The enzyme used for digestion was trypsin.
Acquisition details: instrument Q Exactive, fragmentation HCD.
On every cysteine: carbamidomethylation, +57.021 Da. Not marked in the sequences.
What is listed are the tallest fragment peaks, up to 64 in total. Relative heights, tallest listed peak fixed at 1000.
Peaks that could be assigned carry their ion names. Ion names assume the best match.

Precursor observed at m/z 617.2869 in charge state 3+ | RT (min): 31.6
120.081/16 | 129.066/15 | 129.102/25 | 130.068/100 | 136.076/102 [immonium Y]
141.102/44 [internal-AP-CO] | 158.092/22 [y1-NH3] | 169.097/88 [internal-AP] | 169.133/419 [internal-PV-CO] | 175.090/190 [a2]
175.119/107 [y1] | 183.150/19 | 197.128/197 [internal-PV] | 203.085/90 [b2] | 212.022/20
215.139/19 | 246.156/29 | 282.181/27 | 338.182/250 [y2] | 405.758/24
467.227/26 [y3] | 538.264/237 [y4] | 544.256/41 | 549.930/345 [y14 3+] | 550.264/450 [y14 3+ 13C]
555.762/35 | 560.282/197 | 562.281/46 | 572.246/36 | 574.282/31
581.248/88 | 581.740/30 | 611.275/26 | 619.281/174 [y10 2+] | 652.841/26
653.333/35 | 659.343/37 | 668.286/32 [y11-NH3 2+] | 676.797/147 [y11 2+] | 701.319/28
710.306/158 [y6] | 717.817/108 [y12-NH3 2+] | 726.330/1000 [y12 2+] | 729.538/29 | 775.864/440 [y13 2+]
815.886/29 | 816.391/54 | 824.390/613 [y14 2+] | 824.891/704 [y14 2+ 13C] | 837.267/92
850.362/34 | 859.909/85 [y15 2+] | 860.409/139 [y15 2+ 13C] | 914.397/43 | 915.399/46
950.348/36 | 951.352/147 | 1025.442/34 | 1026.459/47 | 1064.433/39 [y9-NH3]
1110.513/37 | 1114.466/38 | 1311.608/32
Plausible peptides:
1. MAPVVDRQNEGDAEYR, probability 0.99
PTMs: none
Elemental formula: C76H120N24O28S
Error: -1.9 ppm
Share of listed intensity explained: 79%
Cleavages seen: 11 of 15
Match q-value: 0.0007
Residues the ladder does not order: R7-E10, G11-D12